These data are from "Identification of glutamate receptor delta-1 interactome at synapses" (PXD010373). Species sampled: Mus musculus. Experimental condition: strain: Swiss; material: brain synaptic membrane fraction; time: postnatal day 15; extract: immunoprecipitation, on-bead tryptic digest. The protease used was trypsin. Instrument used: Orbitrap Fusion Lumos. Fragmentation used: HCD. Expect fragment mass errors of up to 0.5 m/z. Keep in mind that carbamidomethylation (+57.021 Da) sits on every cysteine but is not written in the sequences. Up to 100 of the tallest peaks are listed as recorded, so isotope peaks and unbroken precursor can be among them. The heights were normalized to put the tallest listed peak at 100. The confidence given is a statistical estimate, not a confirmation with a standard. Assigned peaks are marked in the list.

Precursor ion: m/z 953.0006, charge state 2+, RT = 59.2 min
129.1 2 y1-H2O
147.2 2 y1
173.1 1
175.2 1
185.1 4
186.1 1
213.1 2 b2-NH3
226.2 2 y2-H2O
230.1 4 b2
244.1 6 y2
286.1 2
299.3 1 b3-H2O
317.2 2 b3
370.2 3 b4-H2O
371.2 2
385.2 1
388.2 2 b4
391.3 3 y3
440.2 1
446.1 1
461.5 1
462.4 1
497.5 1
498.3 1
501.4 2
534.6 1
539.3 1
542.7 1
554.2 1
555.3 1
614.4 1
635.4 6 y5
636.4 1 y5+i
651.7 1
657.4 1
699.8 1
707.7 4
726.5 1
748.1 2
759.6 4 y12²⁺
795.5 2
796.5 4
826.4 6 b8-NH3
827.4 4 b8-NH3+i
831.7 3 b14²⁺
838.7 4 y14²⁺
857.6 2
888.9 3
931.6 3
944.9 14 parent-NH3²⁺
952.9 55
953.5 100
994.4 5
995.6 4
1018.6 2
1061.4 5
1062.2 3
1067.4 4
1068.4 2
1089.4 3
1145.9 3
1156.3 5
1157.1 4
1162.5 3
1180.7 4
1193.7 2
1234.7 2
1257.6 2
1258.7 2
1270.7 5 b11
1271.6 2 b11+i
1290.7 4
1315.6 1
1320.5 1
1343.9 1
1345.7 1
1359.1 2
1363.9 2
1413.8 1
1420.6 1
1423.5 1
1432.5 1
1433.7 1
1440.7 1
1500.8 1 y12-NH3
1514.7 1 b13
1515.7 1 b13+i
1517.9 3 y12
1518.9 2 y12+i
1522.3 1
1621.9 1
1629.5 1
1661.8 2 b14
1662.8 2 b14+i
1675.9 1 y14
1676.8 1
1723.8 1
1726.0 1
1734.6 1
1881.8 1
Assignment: TQSAPDKDKWLPFFPK (99%)
Molecular formula: C91H133N21O24
Cleavages seen: 7 of 15